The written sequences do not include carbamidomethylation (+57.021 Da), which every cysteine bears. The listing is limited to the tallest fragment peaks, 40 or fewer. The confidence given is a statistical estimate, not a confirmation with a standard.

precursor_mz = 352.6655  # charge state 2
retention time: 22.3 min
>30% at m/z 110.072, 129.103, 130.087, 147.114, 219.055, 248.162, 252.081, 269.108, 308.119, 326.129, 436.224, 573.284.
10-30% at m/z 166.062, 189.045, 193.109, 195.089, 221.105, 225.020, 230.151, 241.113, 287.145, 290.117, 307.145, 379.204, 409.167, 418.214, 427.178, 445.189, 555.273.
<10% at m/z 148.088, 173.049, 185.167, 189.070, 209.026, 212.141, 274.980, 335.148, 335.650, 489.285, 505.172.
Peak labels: y(1) +K at 147.11, y(2) +T at 248.16, y(3) +M at 379.20, y(4) +G at 436.22, y(5) +H at 573.28, y(5)^2+ at 287.15, b(2) +MH at 269.11, b(3) +G at 326.13, y(1)-H2O at 129.10, y(1)-NH3 at 130.09, y(2)-H2O at 230.15, y(4)-H2O at 418.21, y(5)-H2O at 555.27, b(3)-H2O at 308.12, a(2) at 241.11, GM internal at 189.07, HG internal at 195.09, GMT internal at 290.12, HGMT internal at 427.18, imm. H at 110.07
Suggested sequence: MHGMTK [0.99]
Formula: C28H49N9O8S2; Bond coverage: 5 of 5; Neutral mass: 703.316 Da; Order taken from the database: none

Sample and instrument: The sample was sourced from Homo sapiens. Fragmentation type: HCD.